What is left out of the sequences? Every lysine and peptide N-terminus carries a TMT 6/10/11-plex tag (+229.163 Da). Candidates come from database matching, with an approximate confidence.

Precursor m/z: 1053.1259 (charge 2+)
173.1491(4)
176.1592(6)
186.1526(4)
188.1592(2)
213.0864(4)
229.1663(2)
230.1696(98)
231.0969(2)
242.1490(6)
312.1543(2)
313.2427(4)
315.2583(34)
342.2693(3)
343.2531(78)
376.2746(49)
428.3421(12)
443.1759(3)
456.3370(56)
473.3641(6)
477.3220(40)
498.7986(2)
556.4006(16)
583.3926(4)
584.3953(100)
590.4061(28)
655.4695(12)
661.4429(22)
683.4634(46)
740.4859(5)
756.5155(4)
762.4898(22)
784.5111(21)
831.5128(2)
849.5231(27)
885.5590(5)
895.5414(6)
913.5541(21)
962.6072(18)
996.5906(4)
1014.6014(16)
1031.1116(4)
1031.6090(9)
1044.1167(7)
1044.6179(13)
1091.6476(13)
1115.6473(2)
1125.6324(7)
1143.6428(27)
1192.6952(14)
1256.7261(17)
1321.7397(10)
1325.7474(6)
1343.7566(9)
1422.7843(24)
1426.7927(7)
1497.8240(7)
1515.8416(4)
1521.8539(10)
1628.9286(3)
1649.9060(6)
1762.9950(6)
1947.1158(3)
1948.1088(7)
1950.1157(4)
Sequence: LLQVTETELSTALTK, 99%
Mass error: -1.2 ppm | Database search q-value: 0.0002 | Source protein: Unconventional myosin ID (Myo31DF, Q23978) | Position in protein: 299-313 | Order not fixed by the main ion series: none
Peak assignments: 376.2746 = y1, 477.3220 = y2, 590.4061 = y3, 661.4429 = y4, 762.4898 = y5, 849.5231 = y6, 962.6072 = y7, 1091.6476 = y8, 1192.6952 = y9, 1321.7397 = y10, 1422.7843 = y11, 1521.8539 = y12, 1649.9060 = y13, 1762.9950 = y14, 343.2531 = b1, 456.3370 = b2, 584.3953 = b3, 683.4634 = b4, 784.5111 = b5, 913.5541 = b6, 1014.6014 = b7, 1143.6428 = b8, 1256.7261 = b9, 1343.7566 = b10, 1515.8416 = b12, 1628.9286 = b13, 831.5128 = y6-H2O, 895.5414 = b6-H2O, 996.5906 = b7-H2O, 1125.6324 = b8-H2O, 1325.7474 = b10-H2O, 1426.7927 = b11-H2O, 1497.8240 = b12-H2O, 315.2583 = a1, 428.3421 = a2, 556.4006 = a3, 655.4695 = a4, 756.5155 = a5, 885.5590 = a6, 1115.6473 = a8, 1044.1167 = precursor-H2O^2, 1044.6179 = precursor-NH3^2, 213.0864 = internal-TE-H2O, 231.0969 = internal-TE, 242.1490 = internal-LQ, 230.1696 = intact tag

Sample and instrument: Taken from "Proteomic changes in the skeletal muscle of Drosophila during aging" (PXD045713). Material from Drosophila melanogaster was analysed. Sample details: run type: fraction series; strain: w1118; material: thorax (skeletal muscle), male; mixed conditions: age 1 week and 8 weeks; fraction: 1. Proteolysis was carried out with trypsin. Acquired on Orbitrap Fusion with HCD.